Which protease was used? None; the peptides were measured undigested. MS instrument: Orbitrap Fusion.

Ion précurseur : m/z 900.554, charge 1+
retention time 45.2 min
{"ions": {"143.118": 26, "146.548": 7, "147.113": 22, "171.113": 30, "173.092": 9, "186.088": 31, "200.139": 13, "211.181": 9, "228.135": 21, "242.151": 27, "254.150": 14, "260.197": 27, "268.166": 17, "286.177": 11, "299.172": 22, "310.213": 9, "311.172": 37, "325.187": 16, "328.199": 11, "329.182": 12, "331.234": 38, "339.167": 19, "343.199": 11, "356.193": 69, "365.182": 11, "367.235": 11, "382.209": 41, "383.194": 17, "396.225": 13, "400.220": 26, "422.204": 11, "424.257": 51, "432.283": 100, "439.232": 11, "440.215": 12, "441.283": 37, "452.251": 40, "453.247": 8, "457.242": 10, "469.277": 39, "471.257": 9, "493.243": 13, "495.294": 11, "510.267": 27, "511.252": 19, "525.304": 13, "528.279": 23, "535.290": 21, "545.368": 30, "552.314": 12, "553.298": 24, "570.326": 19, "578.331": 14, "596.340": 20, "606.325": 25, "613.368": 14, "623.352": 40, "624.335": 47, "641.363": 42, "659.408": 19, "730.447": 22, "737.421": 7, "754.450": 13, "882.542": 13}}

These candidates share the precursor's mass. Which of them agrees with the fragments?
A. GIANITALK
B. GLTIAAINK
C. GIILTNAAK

The answer is A.

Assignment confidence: very high, 99%
Matched peaks: a(2) at 143.118; y(1) at 147.113; b(2) at 171.113; TA internal at 173.092; AN internal at 186.088; NI-CO internal at 200.139; NI internal at 228.135; b(3) at 242.151; y(2) at 260.197; ITA-H2O internal at 268.166; ITA internal at 286.177; IAN internal at 299.172; NIT-H2O internal at 311.172; a(4) at 328.199; NIT internal at 329.182; y(3) at 331.234; b(4)-NH3 at 339.167; b(4) at 356.193; ANIT internal at 400.220; y(4) at 432.283; a(5) at 441.283; b(5)-NH3 at 452.251; b(5) at 469.277; y(5) at 545.368; b(6)-H2O at 552.314; b(6)-NH3 at 553.298; b(6) at 570.326; a(7) at 613.368; b(7)-H2O at 623.352; b(7)-NH3 at 624.335; b(7) at 641.363; y(6) at 659.408; y(7) at 730.447; b(8)-NH3 at 737.421; b(8) at 754.450; p-H2O at 882.542